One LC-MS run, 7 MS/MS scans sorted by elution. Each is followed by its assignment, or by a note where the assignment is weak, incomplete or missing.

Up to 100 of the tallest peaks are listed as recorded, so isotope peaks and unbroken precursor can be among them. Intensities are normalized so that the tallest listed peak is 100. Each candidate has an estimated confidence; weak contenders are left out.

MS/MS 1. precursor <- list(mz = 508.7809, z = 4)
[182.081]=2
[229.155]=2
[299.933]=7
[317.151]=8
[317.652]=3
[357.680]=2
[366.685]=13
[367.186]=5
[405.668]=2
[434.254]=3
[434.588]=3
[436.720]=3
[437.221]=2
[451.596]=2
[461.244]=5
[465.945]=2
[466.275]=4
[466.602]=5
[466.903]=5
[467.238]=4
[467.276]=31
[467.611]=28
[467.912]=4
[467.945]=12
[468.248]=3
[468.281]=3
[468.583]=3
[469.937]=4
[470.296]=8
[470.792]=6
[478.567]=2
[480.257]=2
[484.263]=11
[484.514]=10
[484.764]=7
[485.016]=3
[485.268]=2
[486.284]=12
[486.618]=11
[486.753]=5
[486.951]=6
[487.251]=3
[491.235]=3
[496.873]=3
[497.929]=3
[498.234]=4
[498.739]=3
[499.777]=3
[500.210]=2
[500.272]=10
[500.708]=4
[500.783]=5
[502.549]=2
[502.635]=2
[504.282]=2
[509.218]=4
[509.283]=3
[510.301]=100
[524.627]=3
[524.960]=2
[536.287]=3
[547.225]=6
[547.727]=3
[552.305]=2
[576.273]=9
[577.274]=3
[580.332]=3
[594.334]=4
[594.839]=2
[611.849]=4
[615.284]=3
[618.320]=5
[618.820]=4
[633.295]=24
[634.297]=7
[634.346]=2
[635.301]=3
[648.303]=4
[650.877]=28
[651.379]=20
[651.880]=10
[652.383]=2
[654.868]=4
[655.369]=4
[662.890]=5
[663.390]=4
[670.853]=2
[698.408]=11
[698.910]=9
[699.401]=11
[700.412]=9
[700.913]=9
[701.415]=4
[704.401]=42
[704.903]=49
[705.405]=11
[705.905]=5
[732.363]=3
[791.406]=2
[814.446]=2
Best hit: AAKVSISKEATTIVGDGRTQ
Assignment confidence: 90%
Peaks accounted for: y6²⁺ 317.151 | y6²⁺ isotope 317.652 | y7-H2O²⁺ 357.680 | y7²⁺ 366.685 | y7²⁺ isotope 367.186 | b13³⁺ 434.254 | b13³⁺ isotope 434.588 | y4 461.244 | b14³⁺ 467.276 | b14³⁺ isotope 467.611 | b14³⁺ 2nd isotope 467.945 | b14³⁺ 3rd isotope 468.281 | b15³⁺ 486.284 | b15³⁺ isotope 486.618 | b15³⁺ 2nd isotope 486.951 | parent-H2O⁴⁺ 504.282 | b16³⁺ 524.627 | b16³⁺ isotope 524.960 | y5 576.273 | y5 isotope 577.274 | b12²⁺ 594.334 | b12²⁺ isotope 594.839 | y6-H2O 615.284 | y6 633.295 | y6 isotope 634.297 | y6 2nd isotope 635.301 | b13²⁺ 650.877 | b13²⁺ isotope 651.379 | b13²⁺ 2nd isotope 651.880 | b13²⁺ 3rd isotope 652.383 | y7 732.363

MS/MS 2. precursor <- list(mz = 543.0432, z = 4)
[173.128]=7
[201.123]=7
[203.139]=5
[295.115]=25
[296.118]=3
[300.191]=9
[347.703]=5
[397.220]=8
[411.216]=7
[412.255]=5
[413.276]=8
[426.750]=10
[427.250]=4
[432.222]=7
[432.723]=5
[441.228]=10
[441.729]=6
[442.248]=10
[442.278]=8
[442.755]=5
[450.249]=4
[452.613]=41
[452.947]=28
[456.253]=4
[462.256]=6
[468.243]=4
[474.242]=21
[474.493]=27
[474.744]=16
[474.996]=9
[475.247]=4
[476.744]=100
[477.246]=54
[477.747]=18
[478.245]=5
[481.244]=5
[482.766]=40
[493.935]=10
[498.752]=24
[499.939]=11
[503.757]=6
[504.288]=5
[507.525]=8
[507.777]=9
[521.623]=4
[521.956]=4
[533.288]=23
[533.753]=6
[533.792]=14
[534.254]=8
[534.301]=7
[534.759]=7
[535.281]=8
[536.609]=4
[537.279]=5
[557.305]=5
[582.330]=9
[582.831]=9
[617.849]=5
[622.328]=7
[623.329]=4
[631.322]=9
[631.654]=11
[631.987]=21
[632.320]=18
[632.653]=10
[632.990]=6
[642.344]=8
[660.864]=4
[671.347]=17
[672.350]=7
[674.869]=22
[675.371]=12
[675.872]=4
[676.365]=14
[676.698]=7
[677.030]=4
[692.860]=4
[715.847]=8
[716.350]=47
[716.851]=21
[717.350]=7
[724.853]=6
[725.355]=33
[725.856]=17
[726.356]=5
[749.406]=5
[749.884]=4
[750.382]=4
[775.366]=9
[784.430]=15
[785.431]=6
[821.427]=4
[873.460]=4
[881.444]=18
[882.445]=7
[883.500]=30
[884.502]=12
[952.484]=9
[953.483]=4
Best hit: AAPRNDPVNAGVVVDIRPTAH
Assignment confidence: 75%
Runners-up: other 25%
Peaks accounted for: y6²⁺ 347.703 | b8²⁺ 411.216 | y13³⁺ 450.249 | b9²⁺ 468.243 | b10²⁺ 503.757 | y9²⁺ 504.288 | y19⁴⁺ 507.525 | y19⁴⁺ isotope 507.777 | y11²⁺ 582.330 | y11²⁺ isotope 582.831 | y12²⁺ 617.849 | b13-H2O²⁺ 622.328 | y13²⁺ 674.869 | y13²⁺ isotope 675.371 | y13²⁺ 2nd isotope 675.872 | y19³⁺ 676.365 | y19³⁺ isotope 676.698 | y19³⁺ 2nd isotope 677.030 | b8 821.427

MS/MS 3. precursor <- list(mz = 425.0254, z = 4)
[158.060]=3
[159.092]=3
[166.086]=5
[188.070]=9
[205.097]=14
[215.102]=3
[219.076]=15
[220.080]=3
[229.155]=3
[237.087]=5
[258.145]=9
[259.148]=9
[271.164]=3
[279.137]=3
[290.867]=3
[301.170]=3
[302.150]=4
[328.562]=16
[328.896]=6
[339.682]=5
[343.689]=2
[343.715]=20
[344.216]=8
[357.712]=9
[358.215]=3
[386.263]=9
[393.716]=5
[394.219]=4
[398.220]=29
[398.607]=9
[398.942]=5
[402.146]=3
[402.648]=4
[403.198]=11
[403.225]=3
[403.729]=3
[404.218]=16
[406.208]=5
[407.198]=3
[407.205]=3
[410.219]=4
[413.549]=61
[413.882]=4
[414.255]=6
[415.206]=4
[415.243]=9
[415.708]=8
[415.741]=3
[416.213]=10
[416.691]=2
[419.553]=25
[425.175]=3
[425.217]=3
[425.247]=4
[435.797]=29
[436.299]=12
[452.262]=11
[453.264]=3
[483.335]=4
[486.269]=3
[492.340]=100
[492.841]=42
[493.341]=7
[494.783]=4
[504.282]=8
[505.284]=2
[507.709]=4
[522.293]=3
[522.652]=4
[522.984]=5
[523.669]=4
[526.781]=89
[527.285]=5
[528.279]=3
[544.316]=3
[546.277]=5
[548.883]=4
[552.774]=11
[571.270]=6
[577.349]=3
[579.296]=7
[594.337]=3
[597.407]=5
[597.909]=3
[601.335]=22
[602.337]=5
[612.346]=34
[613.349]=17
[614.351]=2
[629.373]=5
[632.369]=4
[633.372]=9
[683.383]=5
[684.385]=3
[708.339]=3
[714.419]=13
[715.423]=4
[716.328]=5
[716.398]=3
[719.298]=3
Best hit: KVFEPILVIGRAKVK
Assignment confidence: 99%
Peaks accounted for: y2-NH3 229.155 | y8³⁺ 290.867 | b5²⁺ 301.170 | y9³⁺ 328.562 | y9³⁺ isotope 328.896 | b6²⁺ 357.712 | b6²⁺ isotope 358.215 | y7²⁺ 386.263 | y11³⁺ 398.607 | y11³⁺ isotope 398.942 | b7²⁺ 414.255 | y8²⁺ 435.797 | y8²⁺ isotope 436.299 | b4-H2O 486.269 | y9²⁺ 492.340 | y9²⁺ isotope 492.841 | y9²⁺ 2nd isotope 493.341 | b4 504.282 | b4 isotope 505.284 | y14³⁺ 523.669 | y10²⁺ 548.883 | y11²⁺ 597.407 | y11²⁺ isotope 597.909 | b5 601.335 | b5 isotope 602.337 | b6 714.419 | b6 isotope 715.423

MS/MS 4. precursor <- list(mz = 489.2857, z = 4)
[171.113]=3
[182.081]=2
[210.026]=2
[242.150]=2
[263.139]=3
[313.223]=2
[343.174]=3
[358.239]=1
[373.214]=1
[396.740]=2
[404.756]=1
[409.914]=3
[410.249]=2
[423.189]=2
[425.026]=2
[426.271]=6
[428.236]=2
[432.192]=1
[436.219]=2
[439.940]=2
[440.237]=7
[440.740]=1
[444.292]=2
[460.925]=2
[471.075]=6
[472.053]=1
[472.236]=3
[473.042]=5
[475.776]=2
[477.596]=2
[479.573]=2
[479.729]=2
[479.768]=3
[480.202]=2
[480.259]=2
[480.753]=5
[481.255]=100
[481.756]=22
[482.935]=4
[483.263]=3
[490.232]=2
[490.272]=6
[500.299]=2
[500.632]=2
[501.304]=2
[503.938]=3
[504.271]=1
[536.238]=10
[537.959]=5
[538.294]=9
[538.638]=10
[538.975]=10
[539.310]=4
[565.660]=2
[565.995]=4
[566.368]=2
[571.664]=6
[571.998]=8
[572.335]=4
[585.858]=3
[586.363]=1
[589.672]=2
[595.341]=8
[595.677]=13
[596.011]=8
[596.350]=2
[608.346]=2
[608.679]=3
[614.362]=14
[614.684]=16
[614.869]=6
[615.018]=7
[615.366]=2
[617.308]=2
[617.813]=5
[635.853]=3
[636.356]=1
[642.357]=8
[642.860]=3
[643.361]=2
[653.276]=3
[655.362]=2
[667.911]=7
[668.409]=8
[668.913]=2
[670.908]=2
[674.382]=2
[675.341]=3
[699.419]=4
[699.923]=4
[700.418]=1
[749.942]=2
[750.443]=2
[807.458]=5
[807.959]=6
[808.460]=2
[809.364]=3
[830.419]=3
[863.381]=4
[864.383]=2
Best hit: LGAVDTGLGGIAIAGRRGTAK
Assignment confidence: 90%
Peaks accounted for: b2 171.113 | b3 242.150 | y13³⁺ 409.914 | y13³⁺ isotope 410.249 | y16³⁺ 500.299 | y16³⁺ isotope 500.632 | y17³⁺ 538.638 | y17³⁺ isotope 538.975 | y17³⁺ 2nd isotope 539.310 | y18³⁺ 571.664 | y18³⁺ isotope 571.998 | y18³⁺ 2nd isotope 572.335 | y12²⁺ 585.858 | y12²⁺ isotope 586.363 | y19³⁺ 595.341 | y19³⁺ isotope 595.677 | y19³⁺ 2nd isotope 596.011 | y19³⁺ 3rd isotope 596.350 | y13²⁺ 614.362 | y13²⁺ isotope 614.869 | y13²⁺ 2nd isotope 615.366 | y14²⁺ 670.908 | y15²⁺ 699.419 | y15²⁺ isotope 699.923 | y15²⁺ 2nd isotope 700.418 | y16²⁺ 749.942 | y16²⁺ isotope 750.443 | y17²⁺ 807.458 | y17²⁺ isotope 807.959 | y17²⁺ 2nd isotope 808.460

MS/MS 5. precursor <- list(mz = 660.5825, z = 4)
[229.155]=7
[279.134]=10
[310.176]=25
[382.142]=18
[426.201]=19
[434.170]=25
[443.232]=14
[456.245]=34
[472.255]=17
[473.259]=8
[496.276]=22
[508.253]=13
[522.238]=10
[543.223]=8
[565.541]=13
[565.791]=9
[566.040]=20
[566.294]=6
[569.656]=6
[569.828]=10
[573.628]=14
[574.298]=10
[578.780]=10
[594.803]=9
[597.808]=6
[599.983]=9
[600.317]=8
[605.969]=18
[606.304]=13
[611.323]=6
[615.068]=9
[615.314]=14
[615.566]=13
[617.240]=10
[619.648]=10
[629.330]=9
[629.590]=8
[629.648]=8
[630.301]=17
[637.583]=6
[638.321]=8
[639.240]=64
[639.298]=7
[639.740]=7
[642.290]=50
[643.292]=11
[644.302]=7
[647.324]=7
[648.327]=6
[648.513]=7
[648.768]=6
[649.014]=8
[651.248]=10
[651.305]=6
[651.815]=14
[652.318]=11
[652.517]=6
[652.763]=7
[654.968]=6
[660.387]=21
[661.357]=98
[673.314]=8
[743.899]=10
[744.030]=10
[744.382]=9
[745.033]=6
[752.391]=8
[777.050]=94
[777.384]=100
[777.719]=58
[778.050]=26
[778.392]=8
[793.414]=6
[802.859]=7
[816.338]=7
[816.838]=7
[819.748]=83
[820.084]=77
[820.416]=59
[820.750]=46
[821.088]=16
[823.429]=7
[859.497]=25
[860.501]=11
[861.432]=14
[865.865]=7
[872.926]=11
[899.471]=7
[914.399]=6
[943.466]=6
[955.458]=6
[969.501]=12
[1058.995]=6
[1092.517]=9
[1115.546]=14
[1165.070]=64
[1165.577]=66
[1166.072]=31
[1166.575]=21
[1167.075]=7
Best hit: SANVAVRSSGSSNAKDAAAAADDLVKY at M+1
Assignment confidence: 35%
Runners-up: other 65%
Peaks accounted for: y2 310.176 | b5-NH3 426.201 | b5 443.232 | b10-H2O²⁺ 456.245 | b20³⁺ 605.969 | b20³⁺ isotope 606.304 | b21³⁺ 629.648 | b24³⁺ 744.030 | y6 752.391 | b25³⁺ 777.050 | b25³⁺ isotope 777.384 | b25³⁺ 2nd isotope 777.719 | b25³⁺ 3rd isotope 778.050 | b26³⁺ 819.748 | b26³⁺ isotope 820.084 | b26³⁺ 2nd isotope 820.416 | b26³⁺ 3rd isotope 820.750 | y7 823.429 | b19²⁺ 872.926 | b23²⁺ 1058.995 | b24²⁺ 1115.546 | b25²⁺ 1165.070 | b25²⁺ isotope 1165.577 | b25²⁺ 2nd isotope 1166.072 | b25²⁺ 3rd isotope 1166.575

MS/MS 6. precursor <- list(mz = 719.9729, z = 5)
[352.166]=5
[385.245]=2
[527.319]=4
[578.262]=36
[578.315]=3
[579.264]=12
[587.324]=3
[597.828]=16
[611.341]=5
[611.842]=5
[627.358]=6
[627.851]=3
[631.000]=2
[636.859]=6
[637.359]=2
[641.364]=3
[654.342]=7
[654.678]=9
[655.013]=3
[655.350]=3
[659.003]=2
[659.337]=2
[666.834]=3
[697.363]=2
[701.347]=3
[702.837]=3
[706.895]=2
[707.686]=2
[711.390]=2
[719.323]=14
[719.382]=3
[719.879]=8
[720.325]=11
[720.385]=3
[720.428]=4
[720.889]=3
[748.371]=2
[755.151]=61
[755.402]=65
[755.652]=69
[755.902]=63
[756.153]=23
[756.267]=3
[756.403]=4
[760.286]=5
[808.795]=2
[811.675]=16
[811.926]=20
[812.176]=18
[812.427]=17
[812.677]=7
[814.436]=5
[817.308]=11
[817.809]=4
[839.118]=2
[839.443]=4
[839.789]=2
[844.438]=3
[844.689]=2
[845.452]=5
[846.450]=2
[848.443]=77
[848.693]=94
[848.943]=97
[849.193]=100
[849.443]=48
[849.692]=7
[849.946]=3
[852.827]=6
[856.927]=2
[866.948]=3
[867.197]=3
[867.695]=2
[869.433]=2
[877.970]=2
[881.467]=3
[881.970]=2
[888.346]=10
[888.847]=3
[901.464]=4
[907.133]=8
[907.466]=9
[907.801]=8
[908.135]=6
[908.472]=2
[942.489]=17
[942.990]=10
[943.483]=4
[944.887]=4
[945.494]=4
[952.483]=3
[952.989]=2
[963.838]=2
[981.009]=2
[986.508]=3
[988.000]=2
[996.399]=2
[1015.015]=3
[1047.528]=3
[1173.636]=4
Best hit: VERSEIVVGSKEVPPKEGEPTGDDAIKGIPEFW at M+1
Assignment confidence: 30%
Runners-up: other 70%
Peaks accounted for: y2 352.166 | y4 578.262 | y4 isotope 579.264 | b13²⁺ 706.895 | y6 748.371 | b25³⁺ 869.433 | b26³⁺ 907.133 | b26³⁺ isotope 907.466 | b26³⁺ 2nd isotope 907.801 | b26³⁺ 3rd isotope 908.135

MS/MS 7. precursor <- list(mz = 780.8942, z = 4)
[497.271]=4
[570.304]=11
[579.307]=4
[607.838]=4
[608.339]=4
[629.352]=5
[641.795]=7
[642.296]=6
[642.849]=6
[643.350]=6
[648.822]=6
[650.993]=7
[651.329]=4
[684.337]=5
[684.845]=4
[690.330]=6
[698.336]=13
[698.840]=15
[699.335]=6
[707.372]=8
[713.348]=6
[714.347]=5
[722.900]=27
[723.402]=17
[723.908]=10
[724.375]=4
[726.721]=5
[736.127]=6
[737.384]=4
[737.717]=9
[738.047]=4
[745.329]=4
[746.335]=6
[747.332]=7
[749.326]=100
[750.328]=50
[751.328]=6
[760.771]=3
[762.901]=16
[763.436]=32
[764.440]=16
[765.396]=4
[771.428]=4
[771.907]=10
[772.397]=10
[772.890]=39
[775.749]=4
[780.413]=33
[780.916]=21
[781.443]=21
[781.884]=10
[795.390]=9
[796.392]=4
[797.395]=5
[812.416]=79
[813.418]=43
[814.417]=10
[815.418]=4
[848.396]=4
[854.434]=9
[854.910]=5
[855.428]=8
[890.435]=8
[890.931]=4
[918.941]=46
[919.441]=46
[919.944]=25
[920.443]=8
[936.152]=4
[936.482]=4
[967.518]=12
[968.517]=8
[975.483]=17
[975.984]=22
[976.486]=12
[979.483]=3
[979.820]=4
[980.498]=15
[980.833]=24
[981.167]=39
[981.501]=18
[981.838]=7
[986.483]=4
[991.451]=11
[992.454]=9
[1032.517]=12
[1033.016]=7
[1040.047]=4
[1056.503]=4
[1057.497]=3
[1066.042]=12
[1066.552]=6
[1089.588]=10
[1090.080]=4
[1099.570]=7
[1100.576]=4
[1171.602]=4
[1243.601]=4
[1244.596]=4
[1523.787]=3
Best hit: GKPATLEVDM[Oxidation]IIGADGANSRIAKEIDAGEY
Assignment confidence: 65%
Runners-up: GKPATLEDVM[Oxidation]IIGADGANSRIAKEIDAGEY 25%
The peaks leave doubt about the order of one residue pair.
Peaks accounted for for the leading candidate: b12²⁺ 642.849 | b12²⁺ isotope 643.350 | b23³⁺ 775.749 | y15²⁺ 797.395 | y16²⁺ 854.910 | y17²⁺ 890.435 | y17²⁺ isotope 890.931 | y18²⁺ 918.941 | y18²⁺ isotope 919.441 | y18²⁺ 2nd isotope 919.944 | y18²⁺ 3rd isotope 920.443 | y19²⁺ 975.483 | y19²⁺ isotope 975.984 | y19²⁺ 2nd isotope 976.486 | b29³⁺ 980.498 | b29³⁺ isotope 980.833 | b29³⁺ 2nd isotope 981.167 | b29³⁺ 3rd isotope 981.501 | b11 1171.602

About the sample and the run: Sample from Chlamydomonas reinhardtii. Co-fractionation and crosslinking mass spectrometry to discover conserved protein complexes in Chlamydomonas reinhardtii. A native cell extract was separated by size exclusion chromatography. Each fraction was crosslinked with DSSO and digested with trypsin or chymotrypsin, and each digest was run twice. Sample details: run type: fraction series; strain: UTEX 90; material: whole-cell native extract; treatment: DSSO crosslinking (0.5 mM, 1 hour); extract: size exclusion chromatography fraction of native extract; fraction: SEC fraction 13. Protease used: chymotrypsin. Mass spectrometer Orbitrap Fusion Lumos, fragmentation CID.